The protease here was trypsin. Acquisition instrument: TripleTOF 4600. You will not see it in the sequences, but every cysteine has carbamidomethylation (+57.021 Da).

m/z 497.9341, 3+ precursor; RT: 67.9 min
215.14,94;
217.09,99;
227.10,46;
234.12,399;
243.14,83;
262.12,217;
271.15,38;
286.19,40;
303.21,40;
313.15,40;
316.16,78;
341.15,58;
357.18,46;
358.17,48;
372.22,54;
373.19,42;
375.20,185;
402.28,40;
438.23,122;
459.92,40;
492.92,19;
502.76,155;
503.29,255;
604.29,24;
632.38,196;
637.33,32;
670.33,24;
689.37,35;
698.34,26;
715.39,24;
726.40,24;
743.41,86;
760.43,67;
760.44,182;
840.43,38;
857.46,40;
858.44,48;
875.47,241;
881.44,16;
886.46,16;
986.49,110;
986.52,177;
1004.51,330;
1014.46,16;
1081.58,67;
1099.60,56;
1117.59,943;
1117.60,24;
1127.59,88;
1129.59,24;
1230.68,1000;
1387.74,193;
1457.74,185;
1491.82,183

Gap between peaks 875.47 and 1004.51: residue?
The observed gap, 129.04, agrees with the residue mass of glutamate (E), 129.04.

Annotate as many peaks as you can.
303.21  y2
402.28  y3
632.38  y5
760.43  y6
875.47  y7
438.23  y7^2+
1004.51  y8
502.76  y8^2+
1117.59  y9
1230.68  y10
689.37  y11^2+
459.92  y11^3+
262.12  b2
375.20  b3
286.19  y2-NH3
743.41  y6-NH3
857.46  y7-H2O
858.44  y7-NH3
986.49  y8-H2O
1099.60  y9-H2O
358.17  b3-NH3
234.12  a2
503.29  internal FLLE

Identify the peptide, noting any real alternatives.
NFLLEDQETVKR
ID confidence: high